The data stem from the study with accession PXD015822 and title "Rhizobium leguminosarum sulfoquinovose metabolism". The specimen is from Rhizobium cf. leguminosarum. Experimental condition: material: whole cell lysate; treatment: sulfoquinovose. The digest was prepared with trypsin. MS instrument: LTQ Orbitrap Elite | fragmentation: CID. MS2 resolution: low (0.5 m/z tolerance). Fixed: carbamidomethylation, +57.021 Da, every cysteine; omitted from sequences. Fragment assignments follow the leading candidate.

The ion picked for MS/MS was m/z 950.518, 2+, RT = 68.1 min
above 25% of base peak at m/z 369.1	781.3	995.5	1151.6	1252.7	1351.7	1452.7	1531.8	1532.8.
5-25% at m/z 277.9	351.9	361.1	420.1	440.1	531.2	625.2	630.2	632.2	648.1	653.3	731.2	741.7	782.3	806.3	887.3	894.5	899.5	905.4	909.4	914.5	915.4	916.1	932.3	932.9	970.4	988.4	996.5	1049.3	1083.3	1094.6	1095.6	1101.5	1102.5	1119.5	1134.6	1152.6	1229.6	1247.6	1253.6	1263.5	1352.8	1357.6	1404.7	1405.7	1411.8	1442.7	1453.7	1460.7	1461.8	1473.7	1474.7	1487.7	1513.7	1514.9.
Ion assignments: y3 = 369.1; y4 = 440.1; y6 = 653.3; y7 = 781.3; y8 = 894.5; y9 = 995.5; y10 = 1094.6; y11 = 1151.6; y12 = 1252.7; y13 = 1351.7; y14 = 1452.7; b9 = 806.3; b10 = 905.4; b12 = 1119.5; b13 = 1247.6; b15 = 1460.7; b16 = 1531.8; y11-17 = 1134.6; b6-18 = 531.2; b7-18 = 630.2; b8-18 = 731.2; b10-18 = 887.3; b11-18 = 988.4; b12-18 = 1101.5; b13-18 = 1229.6; b15-18 = 1442.7; b16-18 = 1513.7; a5 = 420.1; y7 M+1 = 782.3; y9 M+1 = 996.5; y10 M+1 = 1095.6; b12-18 M+1 = 1102.5; y11 M+1 = 1152.6; y12 M+1 = 1253.6; y13 M+1 = 1352.8; y14 M+1 = 1453.7; b15 M+1 = 1461.8; b16-18 M+1 = 1514.9; b16 M+1 = 1532.8
Top hit: YGAGVTVTGVTIQNVAPPR (prob. 99%)
Mods: none
Bonds covered: 11 of 18
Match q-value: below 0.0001
Observed mass: 1899.021 Da